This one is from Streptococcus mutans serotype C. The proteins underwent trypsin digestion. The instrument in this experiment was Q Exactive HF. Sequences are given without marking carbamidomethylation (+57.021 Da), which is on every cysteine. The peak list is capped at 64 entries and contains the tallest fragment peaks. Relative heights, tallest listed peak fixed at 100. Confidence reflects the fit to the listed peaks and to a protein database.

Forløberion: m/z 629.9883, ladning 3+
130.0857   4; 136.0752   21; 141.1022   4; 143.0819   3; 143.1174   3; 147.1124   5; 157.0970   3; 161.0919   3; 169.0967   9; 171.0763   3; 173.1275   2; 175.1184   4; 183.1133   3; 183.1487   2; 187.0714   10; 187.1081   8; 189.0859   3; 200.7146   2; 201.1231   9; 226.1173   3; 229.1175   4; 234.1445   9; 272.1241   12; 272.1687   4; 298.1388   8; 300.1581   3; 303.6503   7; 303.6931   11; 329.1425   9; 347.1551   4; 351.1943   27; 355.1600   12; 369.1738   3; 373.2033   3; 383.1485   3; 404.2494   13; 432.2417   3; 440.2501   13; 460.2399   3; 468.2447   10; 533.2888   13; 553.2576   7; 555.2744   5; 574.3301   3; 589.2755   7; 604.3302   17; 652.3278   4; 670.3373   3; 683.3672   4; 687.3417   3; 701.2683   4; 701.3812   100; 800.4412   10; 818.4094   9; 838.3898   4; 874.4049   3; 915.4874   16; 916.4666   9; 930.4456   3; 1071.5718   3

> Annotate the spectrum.
130.09 -> y1-NH3; 141.10 -> internal PA-CO; 147.11 -> y1; 157.10 -> internal GV; 161.09 -> a2; 169.10 -> internal PA; 171.08 -> b2-H2O; 173.13 -> internal LS-CO; 183.11 -> internal LS-H2O; 187.07 -> internal EG; 189.09 -> b2; 201.12 -> internal LS; 229.12 -> internal EV; 234.14 -> y2; 272.12 -> b3-H2O; 298.14 -> internal PAE; 329.14 -> b4-H2O; 347.16 -> b4; 351.19 -> y7++; 355.16 -> internal PAEG; 404.25 -> y4; 432.24 -> a5; 460.24 -> b5; 468.24 -> internal PAEGL; 533.29 -> y5; 555.27 -> internal PAEGLS; 589.28 -> b6; 604.33 -> y6; 670.34 -> b7-H2O; 683.37 -> y7-H2O; 701.38 -> y7; 800.44 -> y8; 874.40 -> b9; 915.49 -> y9; 1071.57 -> y11

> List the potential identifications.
{"STTGIEVEGVDVPAEGLSK": "99%"}

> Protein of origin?
Phenylalanine--tRNA ligase beta subunit (pheT, Q8CWX2), residues 26 to 44.